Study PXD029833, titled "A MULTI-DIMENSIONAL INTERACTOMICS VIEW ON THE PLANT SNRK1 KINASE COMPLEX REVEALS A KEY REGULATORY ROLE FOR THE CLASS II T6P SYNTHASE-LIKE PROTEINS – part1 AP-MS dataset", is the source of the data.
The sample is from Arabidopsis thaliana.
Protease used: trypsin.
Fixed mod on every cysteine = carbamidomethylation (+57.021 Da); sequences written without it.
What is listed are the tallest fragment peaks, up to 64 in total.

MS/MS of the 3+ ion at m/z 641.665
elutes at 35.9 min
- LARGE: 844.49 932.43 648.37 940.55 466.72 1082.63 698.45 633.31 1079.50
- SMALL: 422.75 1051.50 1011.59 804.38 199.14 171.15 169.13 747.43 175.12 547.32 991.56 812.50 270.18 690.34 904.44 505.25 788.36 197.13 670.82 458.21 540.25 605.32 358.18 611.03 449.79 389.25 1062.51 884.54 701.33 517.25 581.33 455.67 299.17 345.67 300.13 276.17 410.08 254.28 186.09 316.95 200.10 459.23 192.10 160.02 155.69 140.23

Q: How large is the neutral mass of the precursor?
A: In daltons, 1921.973, from (m/z − 1.00728) × 3.

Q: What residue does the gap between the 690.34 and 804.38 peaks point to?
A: The peaks are 114.04 apart, matching asparagine (N) with residue mass 114.04.

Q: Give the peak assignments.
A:
y1 175.12
y5 547.32
y6 648.37
y7 747.43
y8 844.49
y8++ 422.75
y9 991.56
b3 358.18
b4 505.25
b5 633.31
b6 690.34
b6++ 345.67
b7 804.38
b8 932.43
b8++ 466.72
b9 1079.50
b9++ 540.25
b8-NH3++ 458.21
a5 605.32
a8 904.44
int. PV-CO 169.13
int. QG 186.09
int. PV 197.13
int. QGN 300.13

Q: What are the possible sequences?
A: RSNFQGNQFPVTTTVAR
How sure: near certain
Likely interfering peptide: VVAAGANPVLITR [z=2] - b2 199.14, b3 270.18, y2 276.17, y3 389.25, y6 698.45, y7 812.50, y9 940.55, y10 1011.59, y11 1082.63